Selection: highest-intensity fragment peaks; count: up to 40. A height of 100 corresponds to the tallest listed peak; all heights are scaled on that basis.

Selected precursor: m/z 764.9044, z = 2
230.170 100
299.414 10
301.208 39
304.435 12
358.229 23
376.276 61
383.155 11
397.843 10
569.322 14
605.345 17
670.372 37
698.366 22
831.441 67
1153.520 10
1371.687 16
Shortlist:
1. (+229.16)-AGPNEPEGGDK(+229.16), probability 99%
Molecular formula: C59[13C]8H107N15[15N]2O23
Explained intensity: 85%
Source protein: Serine/threonine-protein kinase LATS2 (LATS2, Q9NRM7)
Residues: 546-556
Organism: Homo sapiens
Neutral mass: 1527.794 Da
Marked peaks:
230.170: cleaved tag
831.441: y6
376.276: y1
301.208: b1
670.372: a5
358.229: b2
698.366: b5
605.345: y4
569.322: b4

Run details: Species sampled: Homo sapiens. Recorded for this sample: material: lysate mix of HEK293, K-562, HepG2 cells and placenta; method: kinobeads pull-down, TMT labelled. The peptides come from proteins digested with trypsin.